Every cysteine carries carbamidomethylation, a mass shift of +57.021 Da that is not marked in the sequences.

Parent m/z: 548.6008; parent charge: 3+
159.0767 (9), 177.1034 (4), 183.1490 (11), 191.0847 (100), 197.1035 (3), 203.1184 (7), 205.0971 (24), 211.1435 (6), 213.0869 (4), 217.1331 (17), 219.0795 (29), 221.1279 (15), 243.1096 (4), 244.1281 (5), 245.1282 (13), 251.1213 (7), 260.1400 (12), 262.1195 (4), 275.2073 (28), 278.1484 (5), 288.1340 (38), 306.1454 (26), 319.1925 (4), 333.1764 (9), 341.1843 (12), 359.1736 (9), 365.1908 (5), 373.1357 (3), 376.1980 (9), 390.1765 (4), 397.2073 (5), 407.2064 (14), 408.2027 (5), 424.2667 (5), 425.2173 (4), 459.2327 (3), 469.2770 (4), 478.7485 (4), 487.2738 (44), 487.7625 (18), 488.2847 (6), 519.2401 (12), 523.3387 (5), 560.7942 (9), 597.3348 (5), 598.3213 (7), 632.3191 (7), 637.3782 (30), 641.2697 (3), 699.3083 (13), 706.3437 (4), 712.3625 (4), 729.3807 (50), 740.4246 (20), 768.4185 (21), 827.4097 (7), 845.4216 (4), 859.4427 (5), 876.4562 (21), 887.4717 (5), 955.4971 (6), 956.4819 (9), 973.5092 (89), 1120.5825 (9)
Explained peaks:
275.2073	y2
876.4562	y7
973.5092	y8
1120.5825	y9
560.7942	y9²⁺
219.0795	b2
469.2770	y4-H2O
597.3348	y5-H2O
598.3213	y5-NH3
712.3625	y6-NH3
955.4971	y8-H2O
956.4819	y8-NH3
478.7485	y8-NH3²⁺
191.0847	a2
159.0767	int GT
177.1034	int FG-CO
205.0971	int FG
213.0869	int PD
217.1331	int FP-CO
243.1096	int NQ
244.1281	int DK
245.1282	int FP
262.1195	int FN
288.1340	int FGT-H2O
306.1454	int FGT
341.1843	int PDK
359.1736	int PFN
390.1765	int FNQ
699.3083	int PFNQPD
Possible sequences:
1. SMFGTFPFNQPDKK (prob. 90%)
Modifications: none
Chemical formula: C76H110N18O21S
Monoisotopic mass: 1642.7814 Da
Mass error: -0.5 ppm
Bonds covered: 5 of 13
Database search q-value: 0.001
Protein: Transcriptional regulator of Polyhydroxyalkanoate synthesis (Repressor) (phaR, Q1LNN4)

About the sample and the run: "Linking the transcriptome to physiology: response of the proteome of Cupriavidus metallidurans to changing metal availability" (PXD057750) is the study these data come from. The specimen is from Cupriavidus metallidurans CH34. Sample conditions: medium: Tris-buffered mineral salt medium with sodium gluconate. The proteins had been digested by trypsin. Peptides were fragmented with HCD and the spectra were recorded on Orbitrap Exploris 480.